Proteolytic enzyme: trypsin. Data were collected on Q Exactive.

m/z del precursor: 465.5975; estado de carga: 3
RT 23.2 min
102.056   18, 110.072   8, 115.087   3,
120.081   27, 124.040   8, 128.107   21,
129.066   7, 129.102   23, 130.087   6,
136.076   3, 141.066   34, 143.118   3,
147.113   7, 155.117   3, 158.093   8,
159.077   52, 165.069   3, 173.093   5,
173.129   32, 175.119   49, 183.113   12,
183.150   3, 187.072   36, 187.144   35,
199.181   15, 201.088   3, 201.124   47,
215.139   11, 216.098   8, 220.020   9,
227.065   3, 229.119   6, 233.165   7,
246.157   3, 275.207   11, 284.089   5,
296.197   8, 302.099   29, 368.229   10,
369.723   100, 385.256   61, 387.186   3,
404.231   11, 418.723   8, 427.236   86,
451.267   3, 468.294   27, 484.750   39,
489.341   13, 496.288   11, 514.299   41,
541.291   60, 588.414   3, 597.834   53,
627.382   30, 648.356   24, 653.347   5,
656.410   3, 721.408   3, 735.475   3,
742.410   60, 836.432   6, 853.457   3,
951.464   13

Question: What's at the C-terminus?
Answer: The residue is arginine (R).

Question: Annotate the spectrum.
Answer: y1 175.119 | y4 468.294 | y7^2 369.723 | y8 853.457 | y8^2 427.236 | y9^2 484.750 | y10^2 541.291 | y11^2 597.834 | y12^2 648.356 | b2 201.124 | y1-NH3 158.093 | y4-NH3 451.267 | y7-NH3 721.408 | y8-NH3 836.432 | y8-NH3^2 418.723 | y9-NH3 951.464 | b2-H2O 183.113 | b3-H2O 296.197 | a2 173.129 | TI-CO internal 187.144 | TI internal 215.139 | ID internal 229.119

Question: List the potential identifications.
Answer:
1) VTIIDN(deam)GGRPPVR (almost certain, 99%)

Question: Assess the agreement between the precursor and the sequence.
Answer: Theoretical m/z 465.5965; mass error +2.1 ppm.

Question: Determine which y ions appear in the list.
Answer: y1, y4, y7, y8, y9, y10, y11 and y12.